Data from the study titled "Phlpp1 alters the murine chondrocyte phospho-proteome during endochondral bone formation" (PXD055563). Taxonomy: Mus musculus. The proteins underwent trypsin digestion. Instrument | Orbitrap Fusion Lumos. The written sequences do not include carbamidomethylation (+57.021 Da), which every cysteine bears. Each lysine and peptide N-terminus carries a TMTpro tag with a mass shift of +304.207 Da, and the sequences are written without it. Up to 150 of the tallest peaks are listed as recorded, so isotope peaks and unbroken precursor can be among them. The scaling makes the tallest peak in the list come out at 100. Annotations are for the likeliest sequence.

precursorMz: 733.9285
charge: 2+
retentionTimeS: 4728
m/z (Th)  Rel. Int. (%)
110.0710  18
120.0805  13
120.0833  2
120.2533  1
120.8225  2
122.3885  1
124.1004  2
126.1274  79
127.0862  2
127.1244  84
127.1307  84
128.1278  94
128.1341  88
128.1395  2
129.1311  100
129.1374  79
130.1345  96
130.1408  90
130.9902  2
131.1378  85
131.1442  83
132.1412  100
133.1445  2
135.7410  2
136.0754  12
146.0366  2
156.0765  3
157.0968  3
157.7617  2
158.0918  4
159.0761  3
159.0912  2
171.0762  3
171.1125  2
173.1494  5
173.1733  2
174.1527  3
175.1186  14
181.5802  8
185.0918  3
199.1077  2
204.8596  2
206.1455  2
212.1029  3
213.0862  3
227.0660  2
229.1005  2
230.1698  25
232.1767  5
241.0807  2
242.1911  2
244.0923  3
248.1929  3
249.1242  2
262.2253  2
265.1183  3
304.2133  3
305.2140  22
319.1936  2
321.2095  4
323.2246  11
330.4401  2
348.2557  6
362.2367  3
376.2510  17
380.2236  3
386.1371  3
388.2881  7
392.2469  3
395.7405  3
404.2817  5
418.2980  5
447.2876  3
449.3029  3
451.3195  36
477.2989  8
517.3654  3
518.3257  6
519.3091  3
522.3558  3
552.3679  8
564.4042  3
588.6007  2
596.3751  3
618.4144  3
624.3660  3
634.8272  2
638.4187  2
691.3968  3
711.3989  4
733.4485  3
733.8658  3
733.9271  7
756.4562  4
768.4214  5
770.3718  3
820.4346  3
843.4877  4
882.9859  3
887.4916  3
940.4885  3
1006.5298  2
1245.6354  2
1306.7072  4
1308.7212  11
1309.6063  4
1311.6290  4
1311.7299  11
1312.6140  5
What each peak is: 451.3195: y1 | 552.3679: y2 | 756.4562: y4 | 843.4877: y5 | 376.2510: b1 | 477.2989: b2 | 624.3660: b3 | 711.3989: b4 | 768.4214: b5 | 348.2557: a1 | 449.3029: a2 | 596.3751: a3 | 733.9271: precursor²⁺ | 120.0805: immonium F | 305.2140: tag ion | 126.1274: reporter ion | 127.1244: reporter ion | 127.1307: reporter ion | 128.1278: reporter ion | 128.1341: reporter ion | 128.1395: reporter ion | 129.1311: reporter ion | 129.1374: reporter ion | 130.1345: reporter ion | 130.1408: reporter ion | 131.1378: reporter ion | 131.1442: reporter ion | 132.1412: reporter ion | 133.1445: reporter ion
Hits:
  ATFSGFTK (0.99)
PTMs: only the fixed ones
Precursor error: -0.1 ppm
Matched intensity: 79%
Cleavages seen: 7 of 7
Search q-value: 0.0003
Source protein: Protein C-ets-1 (Ets1, P27577)
Protein's organism: Mus musculus